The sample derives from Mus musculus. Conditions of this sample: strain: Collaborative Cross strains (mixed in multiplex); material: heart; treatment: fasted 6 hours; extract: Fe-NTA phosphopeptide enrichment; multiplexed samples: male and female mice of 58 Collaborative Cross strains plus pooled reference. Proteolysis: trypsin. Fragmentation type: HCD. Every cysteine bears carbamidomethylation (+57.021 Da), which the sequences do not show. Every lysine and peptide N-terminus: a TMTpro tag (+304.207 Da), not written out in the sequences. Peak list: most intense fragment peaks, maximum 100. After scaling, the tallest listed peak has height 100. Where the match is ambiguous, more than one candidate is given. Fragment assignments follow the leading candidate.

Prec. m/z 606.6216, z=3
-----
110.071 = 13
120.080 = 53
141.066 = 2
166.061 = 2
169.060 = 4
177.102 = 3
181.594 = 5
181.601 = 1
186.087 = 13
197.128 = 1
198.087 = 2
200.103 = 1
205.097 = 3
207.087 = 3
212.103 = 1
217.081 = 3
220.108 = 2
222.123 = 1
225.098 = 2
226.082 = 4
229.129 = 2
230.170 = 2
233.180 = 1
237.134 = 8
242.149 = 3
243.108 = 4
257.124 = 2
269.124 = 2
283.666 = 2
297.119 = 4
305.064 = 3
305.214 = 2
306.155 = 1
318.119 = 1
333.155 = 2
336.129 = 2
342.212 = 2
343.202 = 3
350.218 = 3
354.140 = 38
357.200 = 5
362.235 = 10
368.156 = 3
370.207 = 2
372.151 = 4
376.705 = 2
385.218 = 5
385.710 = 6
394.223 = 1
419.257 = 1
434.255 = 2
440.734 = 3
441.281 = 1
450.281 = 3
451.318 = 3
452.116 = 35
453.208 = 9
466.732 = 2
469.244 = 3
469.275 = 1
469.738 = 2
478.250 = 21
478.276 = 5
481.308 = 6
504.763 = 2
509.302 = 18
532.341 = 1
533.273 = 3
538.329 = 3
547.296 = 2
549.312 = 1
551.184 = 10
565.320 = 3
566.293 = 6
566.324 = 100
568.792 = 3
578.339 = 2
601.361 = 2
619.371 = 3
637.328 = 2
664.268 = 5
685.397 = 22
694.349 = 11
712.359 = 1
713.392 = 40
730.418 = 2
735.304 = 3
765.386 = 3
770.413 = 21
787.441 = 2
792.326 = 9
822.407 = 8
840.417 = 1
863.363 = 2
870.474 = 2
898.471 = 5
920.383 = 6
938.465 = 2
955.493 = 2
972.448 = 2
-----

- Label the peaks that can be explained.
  [(452.12, "y3"), (551.18, "y4"), (664.27, "y5"), (735.30, "y6"), (368.16, "y6++"), (792.33, "y7"), (863.36, "y8"), (920.38, "y9"), (362.24, "b1"), (509.30, "b2"), (566.32, "b3"), (713.39, "b4"), (770.41, "b5"), (898.47, "b6"), (955.49, "b7"), (217.08, "y2-H3PO4"), (354.14, "y3-H3PO4"), (453.21, "y4-H3PO4"), (566.29, "y5-H3PO4"), (637.33, "y6-H3PO4"), (694.35, "y7-H3PO4"), (765.39, "y8-H3PO4"), (822.41, "y9-H3PO4"), (938.47, "b7-NH3"), (481.31, "a2"), (538.33, "a3"), (685.40, "a4"), (870.47, "a6"), (177.10, "internal FG-CO"), (186.09, "internal GQ"), (200.10, "internal AGA"), (205.10, "internal FG"), (237.13, "internal VH"), (242.15, "internal GAL"), (243.11, "internal GQG"), (257.12, "internal QGA"), (305.06, "internal HS[+79.9663]"), (333.16, "internal FGQ"), (350.22, "internal LVH"), (110.07, "Imm-H"), (120.08, "Imm-F"), (305.21, "whole tag")]

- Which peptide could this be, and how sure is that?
  #1 GFGFGQGAGALVHS[+79.9663]E	0.99

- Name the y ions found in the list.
  y3, y4, y5, y6, y7, y8 and y9.

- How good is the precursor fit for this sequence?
  We calculate m/z 606.6229, so the error is -2.2 ppm.